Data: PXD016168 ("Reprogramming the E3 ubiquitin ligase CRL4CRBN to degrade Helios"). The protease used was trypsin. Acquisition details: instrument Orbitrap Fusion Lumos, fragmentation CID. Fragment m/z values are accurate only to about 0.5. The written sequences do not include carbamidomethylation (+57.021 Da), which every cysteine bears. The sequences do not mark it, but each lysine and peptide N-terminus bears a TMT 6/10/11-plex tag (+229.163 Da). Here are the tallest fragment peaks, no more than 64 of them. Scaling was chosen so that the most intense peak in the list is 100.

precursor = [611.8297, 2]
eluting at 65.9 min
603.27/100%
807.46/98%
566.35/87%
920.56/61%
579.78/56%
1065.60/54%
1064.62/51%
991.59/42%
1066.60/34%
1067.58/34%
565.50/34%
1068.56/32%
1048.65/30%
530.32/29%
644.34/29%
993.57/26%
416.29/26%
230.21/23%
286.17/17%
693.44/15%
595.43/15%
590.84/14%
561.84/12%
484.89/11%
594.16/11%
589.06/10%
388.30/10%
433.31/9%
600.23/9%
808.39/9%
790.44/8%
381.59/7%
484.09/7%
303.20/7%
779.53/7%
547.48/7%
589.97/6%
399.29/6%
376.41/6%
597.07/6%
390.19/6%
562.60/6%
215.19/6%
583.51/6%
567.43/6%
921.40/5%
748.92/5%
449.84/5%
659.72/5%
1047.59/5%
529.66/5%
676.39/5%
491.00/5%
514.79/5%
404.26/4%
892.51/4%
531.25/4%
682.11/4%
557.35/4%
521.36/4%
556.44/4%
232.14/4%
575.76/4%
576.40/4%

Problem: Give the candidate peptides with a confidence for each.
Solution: WNNYIAGR
Certainty: 99%
Next best: none found

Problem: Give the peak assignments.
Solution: 215.19 = y2-NH3; 232.14 = y2; 286.17 = y3-NH3; 303.20 = y3; 388.30 = a1; 399.29 = y4-NH3; 404.26 = y7++; 416.29 = b1 or y4; 530.32 = b2; 531.25 = b2 M+1; 603.27 = p-H2O++; 644.34 = b3; 676.39 = y6-NH3; 693.44 = y6; 779.53 = a4; 790.44 = b4-NH3 or y7-NH3; 807.46 = y7; 808.39 = y7 M+1; 892.51 = a5; 920.56 = b5; 921.40 = b5 M+1; 991.59 = b6; 1048.65 = b7

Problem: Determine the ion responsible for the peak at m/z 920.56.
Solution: mz=920.56; ion=b5; description=the first 5 residues (WNNYI), charge 1+

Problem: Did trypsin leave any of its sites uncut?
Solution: Zero missed sites.

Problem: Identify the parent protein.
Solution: 52 kDa repressor of the inhibitor of the protein kinase (THAP12, O43422), residues 459 to 466.

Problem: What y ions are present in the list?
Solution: y2, y3, y6 and y7.